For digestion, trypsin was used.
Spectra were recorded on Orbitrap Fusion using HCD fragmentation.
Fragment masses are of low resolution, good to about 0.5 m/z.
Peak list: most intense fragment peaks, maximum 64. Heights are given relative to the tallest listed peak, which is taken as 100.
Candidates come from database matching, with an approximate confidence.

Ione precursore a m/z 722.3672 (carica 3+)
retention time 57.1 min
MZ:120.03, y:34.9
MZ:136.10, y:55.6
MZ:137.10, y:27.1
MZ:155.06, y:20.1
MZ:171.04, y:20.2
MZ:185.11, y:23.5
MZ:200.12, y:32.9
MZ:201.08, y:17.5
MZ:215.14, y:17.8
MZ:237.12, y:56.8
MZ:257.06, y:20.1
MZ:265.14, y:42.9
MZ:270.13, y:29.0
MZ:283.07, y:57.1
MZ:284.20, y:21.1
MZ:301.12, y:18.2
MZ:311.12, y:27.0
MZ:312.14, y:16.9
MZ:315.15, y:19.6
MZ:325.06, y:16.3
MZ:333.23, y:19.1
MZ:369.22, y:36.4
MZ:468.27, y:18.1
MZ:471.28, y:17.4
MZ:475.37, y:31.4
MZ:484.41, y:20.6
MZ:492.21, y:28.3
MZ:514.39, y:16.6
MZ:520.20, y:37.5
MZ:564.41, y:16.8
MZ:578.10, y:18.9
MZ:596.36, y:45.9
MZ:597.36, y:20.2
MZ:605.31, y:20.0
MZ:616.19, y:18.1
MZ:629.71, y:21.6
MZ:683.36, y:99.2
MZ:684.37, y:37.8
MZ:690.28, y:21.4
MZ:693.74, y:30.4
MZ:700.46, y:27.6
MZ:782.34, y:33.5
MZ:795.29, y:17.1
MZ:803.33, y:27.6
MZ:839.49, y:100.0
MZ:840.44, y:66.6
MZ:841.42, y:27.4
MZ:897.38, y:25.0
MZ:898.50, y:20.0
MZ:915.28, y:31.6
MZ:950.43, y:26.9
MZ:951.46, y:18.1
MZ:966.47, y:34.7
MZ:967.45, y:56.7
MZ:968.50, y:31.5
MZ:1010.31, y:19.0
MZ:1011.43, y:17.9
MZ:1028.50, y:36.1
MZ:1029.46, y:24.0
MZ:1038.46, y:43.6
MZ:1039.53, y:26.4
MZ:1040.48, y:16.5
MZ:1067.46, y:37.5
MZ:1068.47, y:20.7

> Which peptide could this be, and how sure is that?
{"YFSESDSVLVAQGVSGAVVDK(+8)": "99%"}

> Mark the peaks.
155.06 -> y1 | 270.13 -> y2 | 369.22 -> y3 | 185.11 -> y3^2 | 468.27 -> y4 | 596.36 -> y6 | 683.36 -> y7 | 782.34 -> y8 | 839.49 -> y9 | 967.45 -> y10 | 484.41 -> y10^2 | 1038.46 -> y11 | 520.20 -> y11^2 | 311.12 -> b2 | 915.28 -> b8 | 1028.50 -> b9 | 564.41 -> b10^2 | 897.38 -> b8-H2O | 283.07 -> a2 | 120.03 -> imm. F | 136.10 -> imm. Y | 597.36 -> y6 isotope | 684.37 -> y7 isotope | 840.44 -> y9 isotope | 968.50 -> y10 isotope | 1029.46 -> b9 isotope | 1039.53 -> y11 isotope

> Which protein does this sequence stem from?
Inosine-5'-monophosphate dehydrogenase 2 (IMD2, P38697), residues 438 to 458; number of other genes with the same peptide: 3.

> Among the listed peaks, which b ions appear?
b2, b8, b9 and b10.

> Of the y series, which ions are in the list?
y1, y2, y3, y4, y6, y7, y8, y9, y10 and y11.